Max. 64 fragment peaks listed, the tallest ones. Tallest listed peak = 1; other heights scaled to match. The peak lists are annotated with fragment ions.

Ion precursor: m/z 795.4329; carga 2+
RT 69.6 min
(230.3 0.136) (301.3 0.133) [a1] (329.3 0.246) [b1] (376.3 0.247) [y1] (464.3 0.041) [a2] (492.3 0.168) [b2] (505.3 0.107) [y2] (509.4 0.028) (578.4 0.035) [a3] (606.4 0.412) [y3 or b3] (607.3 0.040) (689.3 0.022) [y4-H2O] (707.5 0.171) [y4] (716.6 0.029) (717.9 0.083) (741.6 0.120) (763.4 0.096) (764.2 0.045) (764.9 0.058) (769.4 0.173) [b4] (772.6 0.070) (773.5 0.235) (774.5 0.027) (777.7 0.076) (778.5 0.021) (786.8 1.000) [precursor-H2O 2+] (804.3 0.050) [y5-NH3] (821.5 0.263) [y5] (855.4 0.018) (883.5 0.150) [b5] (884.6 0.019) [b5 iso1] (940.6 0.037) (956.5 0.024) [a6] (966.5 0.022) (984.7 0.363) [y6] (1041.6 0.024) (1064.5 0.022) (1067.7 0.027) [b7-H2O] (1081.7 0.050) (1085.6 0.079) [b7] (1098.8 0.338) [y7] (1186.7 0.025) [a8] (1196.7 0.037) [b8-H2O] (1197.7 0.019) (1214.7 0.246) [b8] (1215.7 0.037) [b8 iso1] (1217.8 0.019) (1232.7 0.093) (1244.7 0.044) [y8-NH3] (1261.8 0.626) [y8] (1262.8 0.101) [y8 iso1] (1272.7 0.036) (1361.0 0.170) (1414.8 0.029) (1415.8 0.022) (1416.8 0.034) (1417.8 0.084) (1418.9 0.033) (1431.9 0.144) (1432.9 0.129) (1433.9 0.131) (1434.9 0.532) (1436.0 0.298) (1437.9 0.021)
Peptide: [TMT6plex]-VYNYNTTEK[TMT6plex]
ID confidence: confident
Modified residues: a TMT 6/10/11-plex tag on the N-terminus and a TMT 6/10/11-plex tag on K9
Formula: C66[13C]8H114N14[15N]2O22
Precursor mass error: +0.6 ppm
Matched intensity: 63%
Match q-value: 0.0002
Precursor neutral mass: 1588.851 Da

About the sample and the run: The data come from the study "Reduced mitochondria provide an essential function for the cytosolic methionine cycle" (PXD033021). The biological material was derived from Paratrimastix pyriformis. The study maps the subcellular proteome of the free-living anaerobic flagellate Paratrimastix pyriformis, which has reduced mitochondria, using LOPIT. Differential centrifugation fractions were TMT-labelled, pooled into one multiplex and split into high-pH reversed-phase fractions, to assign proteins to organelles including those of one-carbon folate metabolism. The sample: material: cells; tmt channels: differential centrifugation subcellular fractions (LOPIT). The proteins underwent trypsin digestion. Acquired on Orbitrap Fusion with CID. The fragment scans are low resolution (about ±0.5 m/z).